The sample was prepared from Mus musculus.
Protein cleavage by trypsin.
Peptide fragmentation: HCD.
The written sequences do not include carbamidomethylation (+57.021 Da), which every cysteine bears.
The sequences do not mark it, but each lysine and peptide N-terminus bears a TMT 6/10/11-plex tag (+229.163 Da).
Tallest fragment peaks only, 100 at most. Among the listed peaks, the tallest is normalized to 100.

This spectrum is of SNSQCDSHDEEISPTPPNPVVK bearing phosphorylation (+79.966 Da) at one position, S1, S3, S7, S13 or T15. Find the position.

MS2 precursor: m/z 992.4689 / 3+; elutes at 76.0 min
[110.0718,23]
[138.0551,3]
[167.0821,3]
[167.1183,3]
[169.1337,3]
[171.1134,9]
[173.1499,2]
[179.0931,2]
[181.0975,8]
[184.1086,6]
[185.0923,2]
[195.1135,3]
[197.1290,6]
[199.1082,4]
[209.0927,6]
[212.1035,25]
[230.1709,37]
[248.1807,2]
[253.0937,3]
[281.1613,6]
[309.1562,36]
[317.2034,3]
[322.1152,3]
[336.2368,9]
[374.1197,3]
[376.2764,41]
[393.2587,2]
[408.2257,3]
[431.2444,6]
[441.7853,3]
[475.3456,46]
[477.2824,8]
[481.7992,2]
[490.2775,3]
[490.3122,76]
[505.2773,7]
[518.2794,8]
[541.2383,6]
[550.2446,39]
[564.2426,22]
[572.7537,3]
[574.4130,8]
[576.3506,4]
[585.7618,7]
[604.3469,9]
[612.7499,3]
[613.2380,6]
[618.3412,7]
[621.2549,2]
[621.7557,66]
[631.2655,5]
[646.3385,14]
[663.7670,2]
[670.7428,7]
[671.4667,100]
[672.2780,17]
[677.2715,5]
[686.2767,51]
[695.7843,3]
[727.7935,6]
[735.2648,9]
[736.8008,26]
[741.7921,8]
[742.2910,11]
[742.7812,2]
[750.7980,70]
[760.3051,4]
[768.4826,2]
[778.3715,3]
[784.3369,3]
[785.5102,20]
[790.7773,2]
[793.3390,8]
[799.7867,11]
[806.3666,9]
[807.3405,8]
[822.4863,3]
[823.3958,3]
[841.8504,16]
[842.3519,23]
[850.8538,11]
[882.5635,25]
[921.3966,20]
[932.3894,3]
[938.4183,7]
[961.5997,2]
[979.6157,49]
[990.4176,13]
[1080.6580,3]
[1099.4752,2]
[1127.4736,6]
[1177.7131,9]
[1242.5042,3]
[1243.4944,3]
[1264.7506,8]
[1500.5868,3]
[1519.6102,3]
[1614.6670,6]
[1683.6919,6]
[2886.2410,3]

The site that agrees with b4 at 646.3385, b5 at 806.3666 and b6 at 921.3966 is S7 and not S3. Checked against b4 at 646.3385, b5 at 806.3666 and b6 at 921.3966: S7 fits, no fit for S1. ion(s): b10++ at 735.2648, b11++ at 799.7867 and y10 at 1264.7506 | fits: S7 | does not fit: S13. The site turns out to be S7: SNSQCDS(+79.97)HDEEISPTPPNPVVK.

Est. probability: 99%
Peak identities: y4 at 671.4667; y7++ at 490.3122; b11-H3PO4++ at 750.7980; b9-H3PO4++ at 621.7557; b10-H3PO4++ at 686.2767; y7 at 979.6157; y2 at 475.3456; y1 at 376.2764; tag ion at 230.1709; PPN internal at 309.1562; y6 at 882.5635; PN internal at 212.1035; imm(H) at 110.0718; b8-H3PO4++ at 564.2426; b6 at 921.3966; y5 at 785.5102; b4 at 646.3385; b7-H3PO4 at 990.4176; b11++ at 799.7867; b13-H3PO4++ at 850.8538; y9 at 1177.7131; PT-CO internal at 171.1134; b10++ at 735.2648; PPNPVV internal at 604.3469; b5 at 806.3666; y4++ at 336.2368; b3 at 518.2794; y10 at 1264.7506; PT-H2O internal at 181.0975; b12-H3PO4++ at 807.3405; y3 at 574.4130; b9++ at 670.7428; a4 at 618.3412; PPNPV internal at 505.2773; PN-CO internal at 184.1086; b2 at 431.2444; b8-H3PO4 at 1127.4736; PV internal at 197.1290; PT internal at 199.1082; HD internal at 253.0937; y6++ at 441.7853; PP internal at 195.1135; b11-H3PO4 at 1500.5868; PV-CO internal at 169.1337; b9-H3PO4 at 1242.5042; y8 at 1080.6580; SP-H2O internal at 167.0821; PNPV internal at 408.2257; PP-CO internal at 167.1183; a5 at 778.3715; b1 at 317.2034; DEE internal at 374.1197; y5++ at 393.2587; b11-H2O++ at 790.7773; y5-NH3 at 768.4826; y7-NH3++ at 481.7992; SP internal at 185.0923